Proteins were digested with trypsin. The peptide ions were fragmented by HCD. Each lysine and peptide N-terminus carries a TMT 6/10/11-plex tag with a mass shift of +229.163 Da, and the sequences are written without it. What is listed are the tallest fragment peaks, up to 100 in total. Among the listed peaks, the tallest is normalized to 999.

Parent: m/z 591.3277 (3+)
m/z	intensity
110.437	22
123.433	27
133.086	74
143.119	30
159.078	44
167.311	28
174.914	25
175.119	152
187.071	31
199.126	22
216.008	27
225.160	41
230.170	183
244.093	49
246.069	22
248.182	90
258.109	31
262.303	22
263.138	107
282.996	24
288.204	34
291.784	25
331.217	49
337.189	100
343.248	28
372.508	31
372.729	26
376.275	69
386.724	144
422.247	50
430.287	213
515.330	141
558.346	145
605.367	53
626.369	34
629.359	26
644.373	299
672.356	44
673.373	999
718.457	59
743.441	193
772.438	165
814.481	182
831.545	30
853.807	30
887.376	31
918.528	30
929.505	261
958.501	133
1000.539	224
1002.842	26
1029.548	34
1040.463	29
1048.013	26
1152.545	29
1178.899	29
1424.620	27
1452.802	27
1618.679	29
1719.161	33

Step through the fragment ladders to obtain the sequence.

From precursor m/z 591.3277 and charge 3+, the neutral mass comes to 1770.961 Da.

From the C-terminus, the y series, with water plus one proton (19.018) as its origin:
y1 175.119: +156.101 = R
y2 288.204: +113.085 = L/I
y4 515.330: +227.126 = tentatively A + R, or L/I + N, or Q + V, order unknown
y5 644.373: +129.043 = E
y6 743.441: +99.068 = V
y7 814.481: +71.040 = A
y8 929.505: +115.024 = D
y9 1000.539: +71.034 = A
The whole peptide (MH+) lies 771.43 above the last y ion, matching a gap, left open

b series from the N-terminal end, starting value H+ (1.007):
b1 331.217: +330.210 = T with the terminal +229.16
b2 430.287: +99.070 = V
b3 558.346: +128.059 = Q
b4 673.373: +115.027 = D
b5 772.438: +99.065 = V
b? 958.501: +186.063 = tentatively W, or A + D, or E + G, order unknown
b? 1029.548: +71.047 = A

These singly charged ions give only part of the sequence: TVQDVADAVE{227.126}LR. Any L could be I.

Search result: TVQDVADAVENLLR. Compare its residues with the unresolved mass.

NL accounts for the 227.126 gap (calc. 227.127).
The whole peptide comes to 1770.968 Da, against 1770.961 measured.

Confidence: probable, 90%
Assigned peaks: int. AD-CO 159.078, y1 175.119, int. AD 187.071, whole tag 230.170, int. QD 244.093, int. ADA 258.109, y2 288.204, b1 331.217, b2 430.287, y4 515.330, b3 558.346, y5-H2O 626.369, y5 644.373, b4 673.373, y6 743.441, b5 772.438, y7 814.481, y8 929.505, b7 958.501, y9 1000.539, b8 1029.548